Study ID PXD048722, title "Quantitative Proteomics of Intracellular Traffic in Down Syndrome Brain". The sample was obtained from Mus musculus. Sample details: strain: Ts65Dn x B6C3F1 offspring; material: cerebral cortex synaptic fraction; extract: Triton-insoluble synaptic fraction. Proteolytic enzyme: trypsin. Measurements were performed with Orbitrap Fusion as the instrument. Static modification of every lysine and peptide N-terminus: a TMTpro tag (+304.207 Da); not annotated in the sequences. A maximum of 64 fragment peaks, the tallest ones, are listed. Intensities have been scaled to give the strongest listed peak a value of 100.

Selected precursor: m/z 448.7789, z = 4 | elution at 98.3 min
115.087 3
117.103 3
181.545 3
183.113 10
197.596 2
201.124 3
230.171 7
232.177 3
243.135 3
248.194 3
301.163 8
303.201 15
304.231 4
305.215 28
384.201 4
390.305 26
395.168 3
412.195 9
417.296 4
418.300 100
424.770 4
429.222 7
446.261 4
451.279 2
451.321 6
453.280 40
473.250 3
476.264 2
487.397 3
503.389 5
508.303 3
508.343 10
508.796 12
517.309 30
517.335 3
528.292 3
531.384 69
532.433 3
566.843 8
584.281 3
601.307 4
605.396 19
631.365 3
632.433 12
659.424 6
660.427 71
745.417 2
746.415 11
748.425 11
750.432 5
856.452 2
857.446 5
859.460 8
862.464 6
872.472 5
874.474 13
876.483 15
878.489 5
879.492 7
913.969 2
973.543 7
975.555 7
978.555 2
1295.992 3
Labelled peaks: 451.321 y1; 508.343 y2; 605.396 y3; 303.201 y3(2+); 424.770 y5(2+); 453.280 y6(2+); 517.309 y7(2+); 566.843 y8(2+); 631.365 y9(2+); 418.300 b1; 531.384 b2; 660.427 b3; 508.303 y7-H2O(2+); 508.796 y7-NH3(2+); 390.305 a1; 503.389 a2; 632.433 a3; 243.135 internal LE; 301.163 internal GSR; 429.222 internal QGSR; 305.215 intact tag
Candidate: LLEVQGSRPGK 99%
Modifications: only the fixed ones | Elemental formula: C67[13C]14H140N18[15N]4O22 | Calculated mass: 1791.0864 Da | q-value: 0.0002 | Protein: Serine/threonine-protein phosphatase PP1-alpha catalytic subunit (Ppp1ca, P62137) | Location: 16-26 | Neutral mass: 1791.086 Da